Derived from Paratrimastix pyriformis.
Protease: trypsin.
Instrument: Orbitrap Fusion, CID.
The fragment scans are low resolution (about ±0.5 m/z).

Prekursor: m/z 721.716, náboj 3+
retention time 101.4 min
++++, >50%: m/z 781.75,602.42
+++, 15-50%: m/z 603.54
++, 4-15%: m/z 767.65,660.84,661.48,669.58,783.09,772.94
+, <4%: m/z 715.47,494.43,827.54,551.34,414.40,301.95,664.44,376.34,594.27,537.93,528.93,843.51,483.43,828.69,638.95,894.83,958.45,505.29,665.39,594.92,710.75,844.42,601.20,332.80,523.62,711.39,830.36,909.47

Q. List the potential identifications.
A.
* (tmt)-LAHLYC(cam)SMDQIPEK(tmt) (prob. 99%)

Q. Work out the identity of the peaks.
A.
301.95,y3++
376.34,y1+
494.43,b6++
528.93,b7-H2O++
537.93,b7++
551.34,b3+
594.27,b8-H2O++
602.42,y3+
660.84,b9++
664.44,b4+
665.39,b4+ 13C
715.47,y4+
781.75,b11++
827.54,b5+
828.69,b5+ 13C

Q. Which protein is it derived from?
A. Succinate-semialdehyde dehydrogenase, mitochondrial (PAPYR_4398, A0ABQ8UMG2), residues 23 to 36.

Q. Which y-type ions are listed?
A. y1, y3 and y4.

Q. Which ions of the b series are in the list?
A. b3, b4, b5, b6, b7, b9 and b11.

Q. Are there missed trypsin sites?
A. Count: 0.